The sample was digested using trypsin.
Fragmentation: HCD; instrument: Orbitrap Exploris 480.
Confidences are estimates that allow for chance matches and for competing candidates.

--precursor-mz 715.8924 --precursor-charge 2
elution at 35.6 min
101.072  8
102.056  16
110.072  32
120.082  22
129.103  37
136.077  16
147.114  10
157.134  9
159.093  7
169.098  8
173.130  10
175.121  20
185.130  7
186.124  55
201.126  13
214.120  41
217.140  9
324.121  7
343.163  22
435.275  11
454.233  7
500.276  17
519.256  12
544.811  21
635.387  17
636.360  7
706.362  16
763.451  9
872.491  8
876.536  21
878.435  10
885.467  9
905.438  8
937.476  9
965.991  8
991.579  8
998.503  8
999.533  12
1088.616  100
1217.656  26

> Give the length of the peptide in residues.
It has 12 residues.

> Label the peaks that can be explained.
y1 at 175.121 | y3 at 435.275 | y5 at 635.387 | y6 at 763.451 | y7 at 876.536 | y9 at 1088.616 | y9²⁺ at 544.811 | y10 at 1217.656 | b2 at 214.120 | b3 at 343.163 | a2 at 186.124 | int. SI-CO at 173.130 | int. SI at 201.126 | int. PDLQ at 454.233 | immonium Q at 101.072 | immonium E at 102.056 | immonium F at 120.082

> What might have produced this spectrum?
NVEPDLQSIFLR
Confidence in the match: high